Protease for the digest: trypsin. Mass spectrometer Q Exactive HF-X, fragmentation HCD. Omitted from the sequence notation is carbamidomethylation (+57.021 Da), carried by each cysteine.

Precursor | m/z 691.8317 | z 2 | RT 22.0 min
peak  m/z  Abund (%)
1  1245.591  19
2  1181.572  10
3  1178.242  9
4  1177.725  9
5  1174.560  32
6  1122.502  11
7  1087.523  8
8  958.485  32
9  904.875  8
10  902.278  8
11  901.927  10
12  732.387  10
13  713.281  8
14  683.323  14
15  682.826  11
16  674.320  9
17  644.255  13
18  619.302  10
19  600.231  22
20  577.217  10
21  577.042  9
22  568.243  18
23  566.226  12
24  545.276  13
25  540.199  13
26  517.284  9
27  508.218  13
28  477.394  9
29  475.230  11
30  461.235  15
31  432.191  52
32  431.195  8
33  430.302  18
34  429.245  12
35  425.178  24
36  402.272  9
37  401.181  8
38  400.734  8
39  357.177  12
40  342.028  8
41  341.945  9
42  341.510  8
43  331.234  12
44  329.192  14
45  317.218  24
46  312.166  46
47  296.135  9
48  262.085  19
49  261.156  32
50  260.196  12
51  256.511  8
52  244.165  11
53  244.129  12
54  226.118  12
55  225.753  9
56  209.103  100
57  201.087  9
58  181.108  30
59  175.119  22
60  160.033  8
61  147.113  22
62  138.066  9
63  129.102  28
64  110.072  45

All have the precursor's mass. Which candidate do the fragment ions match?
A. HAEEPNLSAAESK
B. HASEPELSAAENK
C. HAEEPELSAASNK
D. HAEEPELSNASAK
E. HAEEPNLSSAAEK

B
Matched ions (b and y): 5 for A, 13 for B, 6 for C, 4 for D and 4 for E.

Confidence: almost certain, 99%
Peaks accounted for: 147.113 y1, 261.156 y2, 461.235 y4, 619.302 y6, 732.387 y7, 958.485 y9, 1087.523 y10, 1174.560 y11, 1245.591 y12, 209.103 b2, 296.135 b3, 425.178 b4, 1122.502 b11, 129.102 y1-H2O, 244.129 y2-NH3, 181.108 a2, 682.826 precursor-H2O++, 683.323 precursor-NH3++, 201.087 int AE, 110.072 imm. H